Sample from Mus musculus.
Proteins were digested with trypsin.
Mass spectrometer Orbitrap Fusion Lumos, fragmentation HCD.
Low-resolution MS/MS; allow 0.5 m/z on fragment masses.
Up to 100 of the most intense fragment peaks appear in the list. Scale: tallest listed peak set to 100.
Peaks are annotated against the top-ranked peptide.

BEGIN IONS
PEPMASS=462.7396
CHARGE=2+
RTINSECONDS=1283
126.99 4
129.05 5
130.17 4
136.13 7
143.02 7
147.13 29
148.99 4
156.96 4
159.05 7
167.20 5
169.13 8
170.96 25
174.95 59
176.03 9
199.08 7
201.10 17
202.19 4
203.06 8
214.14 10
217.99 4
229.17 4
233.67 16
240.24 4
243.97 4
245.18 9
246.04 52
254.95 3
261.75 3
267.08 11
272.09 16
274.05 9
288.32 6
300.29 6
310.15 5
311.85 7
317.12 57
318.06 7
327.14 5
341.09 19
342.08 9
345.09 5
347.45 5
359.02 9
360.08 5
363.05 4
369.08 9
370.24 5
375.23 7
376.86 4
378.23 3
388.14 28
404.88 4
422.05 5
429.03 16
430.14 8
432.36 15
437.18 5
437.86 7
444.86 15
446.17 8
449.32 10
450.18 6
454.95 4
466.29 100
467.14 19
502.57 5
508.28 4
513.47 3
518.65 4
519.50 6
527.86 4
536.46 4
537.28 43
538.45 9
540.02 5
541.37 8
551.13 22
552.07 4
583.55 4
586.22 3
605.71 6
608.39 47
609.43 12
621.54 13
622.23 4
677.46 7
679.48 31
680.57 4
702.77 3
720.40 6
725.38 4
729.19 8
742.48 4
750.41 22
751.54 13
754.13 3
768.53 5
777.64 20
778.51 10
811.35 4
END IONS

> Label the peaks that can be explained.
272.09 y2+ +PR; 369.08 y3+ +P; 466.29 y4+ +P; 233.67 y4++; 537.28 y5+ +A; 608.39 y6+ +A; 679.48 y7+ +A; 750.41 y8+ +A; 174.95 b1+ +(carb)-M; 246.04 b2+ +A; 317.12 b3+ +A; 388.14 b4+ +A; 147.13 a1+; 217.99 a2+; 467.14 y4+ isotope; 538.45 y5+ isotope; 609.43 y6+ isotope; 680.57 y7+ isotope; 751.54 y8+ isotope

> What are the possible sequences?
(carb)-MAAAAPPPR
Match confidence: 0.90